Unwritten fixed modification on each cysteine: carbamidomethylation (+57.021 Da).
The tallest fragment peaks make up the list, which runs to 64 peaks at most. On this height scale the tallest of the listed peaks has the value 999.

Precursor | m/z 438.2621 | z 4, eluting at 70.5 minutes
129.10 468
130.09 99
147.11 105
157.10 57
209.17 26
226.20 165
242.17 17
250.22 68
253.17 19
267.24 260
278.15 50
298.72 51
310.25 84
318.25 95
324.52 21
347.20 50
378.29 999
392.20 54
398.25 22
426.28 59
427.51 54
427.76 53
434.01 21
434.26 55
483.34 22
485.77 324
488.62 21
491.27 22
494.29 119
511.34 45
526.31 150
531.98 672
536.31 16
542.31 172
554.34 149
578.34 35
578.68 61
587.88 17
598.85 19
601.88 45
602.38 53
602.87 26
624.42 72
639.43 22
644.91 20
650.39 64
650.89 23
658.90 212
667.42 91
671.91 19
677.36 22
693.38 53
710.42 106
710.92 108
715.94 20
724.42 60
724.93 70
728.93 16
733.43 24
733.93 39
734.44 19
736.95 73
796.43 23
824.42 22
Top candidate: [Carbamyl]-ILRQLIHRSVVNMK [99%]
Calculated monoisotopic mass: 1749.0196 Da
Matched intensity: 45%
From protein: Cyclin-dependent kinase 12 (CDK12, Q9NYV4)
Location: 777-790
Taxon: Homo sapiens
Identified fragments:
| m/z | ion |
|---|---|
| 147.11 | y1 |
| 278.15 | y2 |
| 392.20 | y3 |
| 491.27 | y4 |
| 677.36 | y6 |
| 485.77 | y8(2+) |
| 542.31 | y9(2+) |
| 598.85 | y10(2+) |
| 494.29 | y12(3+) |
| 531.98 | y13(3+) |
| 157.10 | b1 |
| 426.28 | b3 |
| 554.34 | b4 |
| 667.42 | b5 |
| 736.95 | b12(2+) |
| 130.09 | y1-NH3 |
| 650.39 | b5-NH3 |
| 129.10 | a1 |
| 639.43 | a5 |
| 434.01 | parent-NH3(4+) |
| 398.25 | internal LRQ |
| 511.34 | internal LRQL |

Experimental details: The biological material was derived from Homo sapiens. Experimental condition: strain: U2OS; treatment: hydroxyurea; time: 2 h; extract: His10-SUMO-2 conjugate purification (denaturing). Proteins were cut into peptides with trypsin. For these spectra the fragmentation method was HCD.